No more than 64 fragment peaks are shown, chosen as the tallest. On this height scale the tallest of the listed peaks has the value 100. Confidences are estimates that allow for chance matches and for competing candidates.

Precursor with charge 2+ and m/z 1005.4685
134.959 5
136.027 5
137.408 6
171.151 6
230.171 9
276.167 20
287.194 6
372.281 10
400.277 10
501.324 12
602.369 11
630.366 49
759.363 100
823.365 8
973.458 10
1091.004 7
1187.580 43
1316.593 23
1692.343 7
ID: (+229.16)-GLTEPNSGSDPSSM(+15.99)ETR
Reliability: fairly high
Alternatives: (+229.16)-GLTEPNSGSDP(+15.99)SSMETR (very low)
Same sequence; the site is what is uncertain.
Chemical formula: C77[13C]4H133N22[15N]O34S | Calculated monoisotopic mass: 2008.9211 Da | Precursor mass error: +0.7 ppm | Cleavages seen: 6 of 16 | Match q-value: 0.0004 | Protein's organism: Homo sapiens | Precursor neutral mass: 2008.922 Da | Termini: one end was not made by the enzyme
Identified fragments under the best match:
mz,ion
230.171,whole tag
276.167,y2
287.194,b1
372.281,a2
400.277,b2
501.324,b3
602.369,a4
630.366,b4
759.363,y7-CH4SO
823.365,y7
1187.580,b10

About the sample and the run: Species of origin: Homo sapiens. Lysate mix (HEK293, K-562, placenta, HepG2) incubated with kinobeads and inhibitor dose series (30 uM start, 5-fold dilution); TMT labelled, no offline fractionation, Orbitrap LC-MS/MS. Proteins were digested with trypsin.